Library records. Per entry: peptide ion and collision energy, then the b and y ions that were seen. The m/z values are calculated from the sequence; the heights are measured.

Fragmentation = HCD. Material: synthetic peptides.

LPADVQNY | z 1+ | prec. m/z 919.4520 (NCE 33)
182.081,15 y1
211.144,21 b2
282.181,11 b3
296.124,11 y2
397.208,100 b4
424.183,16 y3
496.277,48 b5
624.335,24 b6
738.378,8 b7
806.368,22 y7

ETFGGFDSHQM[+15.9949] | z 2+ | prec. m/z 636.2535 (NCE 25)
166.053,100 y1
231.098,11 b2
294.112,3 y2
378.166,2 b3
390.653,2 y6++
419.163,2 y7++
431.171,5 y3
435.187,1 b4
447.674,4 y8++
492.209,1 b5
518.203,14 y4
521.208,41 y9++
571.732,5 y10++
633.230,25 y5
780.298,15 y6
837.320,22 y7
894.341,42 y8
1041.409,18 y9

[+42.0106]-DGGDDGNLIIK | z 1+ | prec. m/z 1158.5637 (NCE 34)
147.113,3 y1
260.197,8 y2
373.281,13 y3
387.115,4 b4
486.365,7 y4
559.163,8 b6
600.408,6 y5
657.429,48 y6
673.206,24 b7
772.456,23 y7
786.290,100 b8
899.374,10 b9
944.505,4 y9
1001.526,32 y10

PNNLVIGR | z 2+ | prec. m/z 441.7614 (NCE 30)
175.119,14 y1
212.103,50 b2
232.140,23 y2
326.146,31 b3
345.224,42 y3
439.230,12 b4
444.293,65 y4
538.298,3 b5
557.377,33 y5
671.420,72 y6
785.463,100 y7

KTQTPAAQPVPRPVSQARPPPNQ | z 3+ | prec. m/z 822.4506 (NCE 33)
147.076,1 y1
230.150,6 b2
358.208,4 b3
455.225,5 y4
459.256,8 b4
552.278,15 y5
638.362,1 b12++
698.383,1 b7
722.394,5 y13++
820.455,23 y15++
826.442,3 b8
884.484,7 y16++
920.003,7 y17++
955.521,7 y18++
957.537,2 b18++
1004.048,100 y19++
1054.572,24 y20++
1118.601,19 y21++
1119.616,12 b11
1160.138,3 b22++
1169.125,22 y22++
1190.628,3 y11

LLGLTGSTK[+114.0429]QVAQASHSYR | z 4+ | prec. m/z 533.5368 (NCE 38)
175.119,22 y1
227.175,31 b2
281.640,10 y4++
284.197,20 b3
325.156,13 y5++
338.182,12 y2
360.675,5 y6++
424.704,5 y7++
425.214,40 y3
460.223,20 y8++
509.757,11 y9++
526.266,8 y13+++
545.273,9 y14+++
562.273,34 y4
573.786,10 y10++
578.955,4 y15+++
649.305,64 y5
694.855,14 y11++
720.342,86 y6
745.379,10 y12++
788.895,7 y13++
817.406,18 y14++
848.401,68 y7
867.930,12 y15++
919.438,100 y8
1018.506,43 y9
1146.565,31 y10

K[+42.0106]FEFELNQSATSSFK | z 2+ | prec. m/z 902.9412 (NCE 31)
147.113,14 y1
294.181,14 y2
318.181,99 b2
381.213,13 y3
447.224,100 b3
468.245,30 y4
569.293,37 y5
594.292,14 b4
640.330,27 y6
723.335,9 b5
727.362,51 y7
855.421,20 y8
969.464,62 y9
1082.548,65 y10
1211.590,54 y11
1358.659,60 y12
1487.701,50 y13
1634.770,13 y14

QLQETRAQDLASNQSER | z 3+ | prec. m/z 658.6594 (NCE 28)
175.119,5 y1
242.150,12 b2
317.151,4 y5++
360.667,4 y6++
370.208,2 b3
391.194,10 y3
396.186,4 y7++
452.728,2 y8++
499.251,2 b4
519.252,10 y4
535.765,7 b9++
592.307,2 b10++
633.295,16 y5
687.840,11 y12++
720.327,53 y6
738.363,36 y13++
791.364,46 y7
802.885,49 y14++
866.914,100 y15++
904.448,15 y8
923.456,11 y16++
1019.475,9 y9

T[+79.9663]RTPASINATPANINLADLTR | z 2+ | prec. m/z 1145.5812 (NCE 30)
175.119,13 y1
276.167,3 y2
338.122,3 b2
389.251,64 y3
439.170,2 b3
504.278,4 y4
575.315,3 y5
688.399,2 y6
802.442,6 y7
926.500,3 y18++
1029.569,3 y9
1055.074,100 y20++
1197.659,13 y11
1298.706,5 y12
1369.743,3 y13
1483.786,3 y14

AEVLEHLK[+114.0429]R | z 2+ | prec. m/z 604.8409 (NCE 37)
175.119,42 y1
201.087,100 b2
300.155,35 b3
334.204,19 y4++
417.257,19 y2
455.267,14 y6++
504.801,8 y7++
530.341,23 y3
667.400,79 y4
796.442,69 y5
909.526,76 y6
1008.595,31 y7
1137.637,6 y8

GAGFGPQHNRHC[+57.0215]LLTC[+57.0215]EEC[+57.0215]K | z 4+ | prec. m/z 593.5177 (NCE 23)
129.066,10 b2
186.087,3 b3
307.143,2 y2
333.156,2 b4
413.657,3 y6++
436.186,1 y3
478.227,2 b13+++
515.921,4 b14+++
549.604,3 b15+++
565.229,3 y4
661.298,5 y15+++
680.305,27 y16+++
716.836,3 b13++
725.259,5 y5
729.328,11 y17+++
742.319,3 b19+++
748.335,100 y18+++
773.378,3 b14++
823.902,1 b15++
826.307,6 y6
939.391,1 y7